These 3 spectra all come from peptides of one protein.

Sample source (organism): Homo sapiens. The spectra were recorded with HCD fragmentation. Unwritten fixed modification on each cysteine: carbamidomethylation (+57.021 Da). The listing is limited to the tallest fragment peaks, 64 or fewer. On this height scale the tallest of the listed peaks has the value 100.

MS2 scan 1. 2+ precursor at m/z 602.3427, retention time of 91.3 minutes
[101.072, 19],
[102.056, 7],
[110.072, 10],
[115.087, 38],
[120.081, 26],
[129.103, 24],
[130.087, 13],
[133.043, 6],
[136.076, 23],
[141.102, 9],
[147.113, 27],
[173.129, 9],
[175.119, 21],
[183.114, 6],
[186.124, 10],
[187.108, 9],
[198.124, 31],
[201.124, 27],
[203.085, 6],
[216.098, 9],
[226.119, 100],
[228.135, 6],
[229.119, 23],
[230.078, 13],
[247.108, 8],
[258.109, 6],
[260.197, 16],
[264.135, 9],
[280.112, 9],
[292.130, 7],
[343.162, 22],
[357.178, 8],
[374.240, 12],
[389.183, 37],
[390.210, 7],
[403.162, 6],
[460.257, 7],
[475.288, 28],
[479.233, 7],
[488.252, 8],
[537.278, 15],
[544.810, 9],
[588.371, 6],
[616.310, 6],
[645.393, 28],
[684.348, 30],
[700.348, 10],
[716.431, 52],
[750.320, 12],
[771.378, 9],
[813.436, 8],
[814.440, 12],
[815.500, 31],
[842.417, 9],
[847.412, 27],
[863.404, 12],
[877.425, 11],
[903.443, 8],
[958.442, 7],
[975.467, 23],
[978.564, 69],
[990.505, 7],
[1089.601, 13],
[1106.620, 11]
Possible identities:
  PQYVAGITNLK [high]
Peak assignments: 101.07 imm Q | 129.10 y1-H2O | 130.09 y1-NH3 | 136.08 imm Y | 147.11 y1 | 198.12 a2 | 216.10 internal TN | 226.12 b2 | 228.14 internal NL | 260.20 y2 | 264.14 internal QY-CO | 292.13 internal QY | 374.24 y3 | 389.18 b3 | 460.26 a4 | 475.29 y4 | 488.25 b4 | 544.81 y10-H2O^2 | 588.37 y5 | 616.31 b6 | 645.39 y6 | 716.43 y7 | 815.50 y8 | 978.56 y9 | 1089.60 y10-NH3 | 1106.62 y10

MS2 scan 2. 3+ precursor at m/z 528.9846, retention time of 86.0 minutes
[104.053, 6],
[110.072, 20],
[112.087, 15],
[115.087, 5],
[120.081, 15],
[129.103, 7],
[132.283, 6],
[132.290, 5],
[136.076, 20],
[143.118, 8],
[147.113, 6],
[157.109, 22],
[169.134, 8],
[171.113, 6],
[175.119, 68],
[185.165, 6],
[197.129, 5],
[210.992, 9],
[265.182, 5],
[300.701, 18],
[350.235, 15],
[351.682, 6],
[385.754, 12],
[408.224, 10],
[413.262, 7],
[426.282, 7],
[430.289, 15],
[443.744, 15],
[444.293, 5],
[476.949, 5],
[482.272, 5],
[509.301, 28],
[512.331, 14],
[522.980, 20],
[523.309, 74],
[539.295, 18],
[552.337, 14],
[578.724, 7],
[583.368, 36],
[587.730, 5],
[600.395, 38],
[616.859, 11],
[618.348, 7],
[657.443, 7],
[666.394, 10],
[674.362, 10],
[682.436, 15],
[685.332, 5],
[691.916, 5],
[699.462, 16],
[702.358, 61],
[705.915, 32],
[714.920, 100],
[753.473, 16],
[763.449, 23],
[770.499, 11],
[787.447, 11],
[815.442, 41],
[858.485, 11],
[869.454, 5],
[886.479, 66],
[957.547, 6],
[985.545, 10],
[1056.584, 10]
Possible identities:
  RPVEGYLAVAVVRR [high]
Peak assignments: 112.09 imm R-NH3 | 136.08 imm Y | 143.12 internal AV-CO | 157.11 y1-H2O | 169.13 internal PV-CO | 171.11 internal AV | 175.12 y1 | 197.13 internal PV | 265.18 y4^2 | 300.70 y5^2 | 350.24 y6^2 | 351.68 b6^2 | 385.75 y7^2 | 408.22 b7^2 | 413.26 y3-NH3 | 426.28 internal AVVR | 430.29 y3 | 443.74 b8^2 | 476.95 y13^3 | 482.27 b4 | 512.33 y4-NH3 | 522.98 parent-H2O^3 | 523.31 parent-NH3^3 | 539.30 b5 | 552.34 y10^2 | 583.37 y5-NH3 | 600.40 y5 | 616.86 y11^2 | 666.39 y12^2 | 674.36 a6 | 682.44 y6-NH3 | 685.33 b6-NH3 | 699.46 y6 | 702.36 b6 | 705.92 b13^2 | 714.92 y13^2 | 753.47 y7-NH3 | 770.50 y7 | 787.45 a7 | 815.44 b7 | 858.49 a8 | 869.45 b8-NH3 | 886.48 b8 | 957.55 a9 | 985.55 b9 | 1056.58 b10

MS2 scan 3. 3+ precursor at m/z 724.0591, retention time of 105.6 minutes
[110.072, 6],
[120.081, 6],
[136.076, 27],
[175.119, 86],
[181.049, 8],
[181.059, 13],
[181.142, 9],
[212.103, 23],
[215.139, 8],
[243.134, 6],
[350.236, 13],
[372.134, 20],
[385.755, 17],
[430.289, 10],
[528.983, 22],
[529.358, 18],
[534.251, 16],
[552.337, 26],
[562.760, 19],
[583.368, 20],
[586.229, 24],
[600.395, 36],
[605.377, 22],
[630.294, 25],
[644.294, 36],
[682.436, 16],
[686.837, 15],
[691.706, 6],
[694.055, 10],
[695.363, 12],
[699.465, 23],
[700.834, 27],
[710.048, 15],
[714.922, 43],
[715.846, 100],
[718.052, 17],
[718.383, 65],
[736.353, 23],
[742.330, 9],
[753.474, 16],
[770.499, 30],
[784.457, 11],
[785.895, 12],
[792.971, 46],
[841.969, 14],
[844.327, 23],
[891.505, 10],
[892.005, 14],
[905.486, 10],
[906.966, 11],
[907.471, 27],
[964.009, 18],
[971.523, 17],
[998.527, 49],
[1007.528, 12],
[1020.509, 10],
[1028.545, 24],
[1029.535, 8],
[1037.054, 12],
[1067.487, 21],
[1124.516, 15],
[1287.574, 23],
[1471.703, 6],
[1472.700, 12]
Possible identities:
  PNCVDRPVEGYLAVAVVRR [high]
Peak assignments: 136.08 imm Y | 175.12 y1 | 212.10 b2 | 350.24 y6^2 | 372.13 b3 | 385.76 y7^2 | 430.29 y3 | 529.36 y4 | 534.25 b9^2 | 552.34 y10^2 | 562.76 b10^2 | 583.37 y5-NH3 | 586.23 b5 | 600.40 y5 | 644.29 b11^2 | 682.44 y6-NH3 | 691.71 y18^3 | 699.47 y6 | 700.83 b12^2 | 714.92 y13^2 | 718.05 parent-H2O^3 | 718.38 parent-NH3^3 | 736.35 b13^2 | 742.33 b6 | 753.47 y7-NH3 | 770.50 y7 | 784.46 y14-NH3^2 | 785.90 b14^2 | 792.97 y14^2 | 841.97 y15-NH3^2 | 891.51 y16-NH3^2 | 892.01 y16-NH3^2 M+1 | 971.52 y17-NH3^2 | 998.53 b18^2 | 1028.55 y18-NH3^2 | 1037.05 y18^2 | 1067.49 b9 | 1124.52 b10 | 1287.57 b11 | 1471.70 b13

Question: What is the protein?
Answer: Lactotransferrin (LTF, P02788).

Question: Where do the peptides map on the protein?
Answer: PNCVDRPVEGYLAVAVVRR (444-462), RPVEGYLAVAVVRR (449-462), PQYVAGITNLK (684-694).

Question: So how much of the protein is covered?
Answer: Coverage 4% (30/710 residues).